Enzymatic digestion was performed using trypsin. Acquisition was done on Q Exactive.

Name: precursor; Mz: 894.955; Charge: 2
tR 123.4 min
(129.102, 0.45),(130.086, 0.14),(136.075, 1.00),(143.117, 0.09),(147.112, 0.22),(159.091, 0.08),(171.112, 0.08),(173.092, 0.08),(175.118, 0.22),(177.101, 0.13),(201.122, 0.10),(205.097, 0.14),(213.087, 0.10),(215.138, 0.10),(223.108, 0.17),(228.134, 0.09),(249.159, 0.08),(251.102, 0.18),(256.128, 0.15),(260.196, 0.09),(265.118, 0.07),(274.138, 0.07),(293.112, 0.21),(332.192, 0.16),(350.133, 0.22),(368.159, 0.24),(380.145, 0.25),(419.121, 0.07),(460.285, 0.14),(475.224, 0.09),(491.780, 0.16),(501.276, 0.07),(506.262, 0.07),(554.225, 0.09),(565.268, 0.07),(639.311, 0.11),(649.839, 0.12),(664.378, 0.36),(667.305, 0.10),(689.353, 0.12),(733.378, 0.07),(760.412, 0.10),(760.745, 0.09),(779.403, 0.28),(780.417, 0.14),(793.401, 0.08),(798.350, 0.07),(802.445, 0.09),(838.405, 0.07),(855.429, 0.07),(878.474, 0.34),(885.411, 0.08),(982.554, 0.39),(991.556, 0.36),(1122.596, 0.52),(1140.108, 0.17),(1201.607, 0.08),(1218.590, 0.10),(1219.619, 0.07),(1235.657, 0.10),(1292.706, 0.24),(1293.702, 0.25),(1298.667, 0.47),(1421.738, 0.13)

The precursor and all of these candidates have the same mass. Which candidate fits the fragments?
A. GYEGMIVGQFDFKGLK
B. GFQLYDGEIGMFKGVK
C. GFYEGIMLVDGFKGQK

C; GFYEGIMLVDGFKGQK. b and y ions matched to peaks: 5 for A, 2 for B and 15 for C.

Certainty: firm, 99%
Annotated peaks: 129.10 -> y1-H2O | 130.09 -> y1-NH3 | 136.08 -> imm(Y) | 143.12 -> int(GI-CO) | 147.11 -> y1 | 171.11 -> int(GI) | 177.10 -> a2 | 205.10 -> b2 | 265.12 -> int(YE-CO) | 293.11 -> int(YE) | 332.19 -> y3 | 350.13 -> int(YEG) | 368.16 -> b3 | 460.29 -> y4 | 554.23 -> b5 | 639.31 -> a6 | 664.38 -> y6 | 667.31 -> b6 | 779.40 -> y7 | 798.35 -> b7 | 878.47 -> y8 | 991.56 -> y9 | 1122.60 -> y10 | 1292.71 -> y12 | 1293.70 -> y12 13C | 1421.74 -> y13